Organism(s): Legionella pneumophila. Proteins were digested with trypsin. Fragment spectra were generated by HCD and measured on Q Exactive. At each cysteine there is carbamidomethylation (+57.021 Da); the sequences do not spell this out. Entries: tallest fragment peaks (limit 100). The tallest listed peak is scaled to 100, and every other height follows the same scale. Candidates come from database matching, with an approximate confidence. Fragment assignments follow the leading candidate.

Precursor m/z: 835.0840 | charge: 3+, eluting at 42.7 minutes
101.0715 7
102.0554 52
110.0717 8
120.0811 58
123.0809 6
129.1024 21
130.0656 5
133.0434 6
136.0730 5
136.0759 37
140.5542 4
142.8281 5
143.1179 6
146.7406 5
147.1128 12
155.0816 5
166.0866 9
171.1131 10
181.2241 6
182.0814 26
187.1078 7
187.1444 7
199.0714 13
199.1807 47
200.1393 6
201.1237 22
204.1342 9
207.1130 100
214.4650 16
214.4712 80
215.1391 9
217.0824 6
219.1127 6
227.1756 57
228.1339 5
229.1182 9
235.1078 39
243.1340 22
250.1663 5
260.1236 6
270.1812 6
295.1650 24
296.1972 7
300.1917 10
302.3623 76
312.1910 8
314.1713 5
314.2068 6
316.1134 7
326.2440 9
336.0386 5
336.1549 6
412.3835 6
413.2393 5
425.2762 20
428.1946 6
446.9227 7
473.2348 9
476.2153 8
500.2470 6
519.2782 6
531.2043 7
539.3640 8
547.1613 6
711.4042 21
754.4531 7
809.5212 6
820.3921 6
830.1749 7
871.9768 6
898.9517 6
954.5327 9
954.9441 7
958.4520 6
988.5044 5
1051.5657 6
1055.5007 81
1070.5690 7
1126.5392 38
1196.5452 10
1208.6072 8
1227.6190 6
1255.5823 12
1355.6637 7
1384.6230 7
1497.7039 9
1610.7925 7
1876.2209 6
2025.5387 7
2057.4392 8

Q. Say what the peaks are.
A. 147.1128 [y1] | 500.2470 [y4] | 958.4520 [y8] | 1055.5007 [y9] | 1126.5392 [y10] | 1255.5823 [y11] | 1384.6230 [y12] | 1497.7039 [y13] | 1610.7925 [y14] | 898.9517 [y16(2+)] | 1208.6072 [y22(2+)] | 235.1078 [b2] | 336.1549 [b3] | 129.1024 [y1-H2O] | 476.2153 [b5-H2O] | 988.5044 [b10-H2O] | 207.1130 [a2] | 260.1236 [internal-TGT] | 300.1917 [internal-SVI] | 326.2440 [internal-VIL] | 102.0554 [imm(E)] | 110.0717 [imm(H)] | 120.0811 [imm(F)]

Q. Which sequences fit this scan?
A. SFTGTNVSVILEEAPELESHESK (confidence 90%)